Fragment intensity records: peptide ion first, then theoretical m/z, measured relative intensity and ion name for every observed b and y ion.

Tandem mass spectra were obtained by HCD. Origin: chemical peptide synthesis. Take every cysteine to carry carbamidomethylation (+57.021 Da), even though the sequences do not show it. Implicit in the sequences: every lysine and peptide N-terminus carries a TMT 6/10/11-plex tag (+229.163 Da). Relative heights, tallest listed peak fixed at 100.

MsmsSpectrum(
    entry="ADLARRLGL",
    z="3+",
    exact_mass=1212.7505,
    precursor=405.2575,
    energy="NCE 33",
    m_z=np.array([132.10,189.12,301.21,302.21,343.23,378.73,399.77,416.23,456.78,457.28,458.31,529.32,541.84,600.36]),
    intensity=np.array([7,6,7,1,55,3,89,100,2,3,5,28,1,2]),
    assignment=["y1","y2","b1","y3","y6++","b5++","y7++","b2","b6++","y8++","y4","b3","b8++","b4"]
)

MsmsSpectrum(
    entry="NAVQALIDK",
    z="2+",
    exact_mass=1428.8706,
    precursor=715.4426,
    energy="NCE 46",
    m_z=np.array([344.21,376.28,415.25,491.30,514.32,604.39,642.38,713.41,717.47,788.51,826.50,916.57]),
    intensity=np.array([100,55,94,18,51,11,54,29,6,5,7,2]),
    assignment=["b1","y1","b2","y2","b3","y3","b4","b5","y4","y5","b6","y6"]
)

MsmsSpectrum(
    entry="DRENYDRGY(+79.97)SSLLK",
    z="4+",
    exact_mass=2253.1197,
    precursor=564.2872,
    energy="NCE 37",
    m_z=np.array([245.18,251.15,315.67,345.20,372.70,376.28,393.53,412.54,454.23,489.36,493.55,511.74,522.56,551.57,589.26,602.44,616.83,626.96,637.32,674.35,689.48,739.82,755.88,776.51,783.33,826.85,883.39,939.93,1022.47,1076.56]),
    intensity=np.array([5,7,3,9,3,100,10,4,2,97,6,23,7,17,14,13,12,3,10,8,7,3,4,3,4,12,12,5,3,3]),
    assignment=["y2++","b2++","b3++","b1","b4++","y1","b7+++","b8+++","b5++","y2","b9+++","b6++","b10+++","b11+++","b12+++","y3","y8++","b13+++","y13+++","y9++","y4","b9++","y10++","y5","b10++","b11++","b12++","b13++","b6","y7"]
)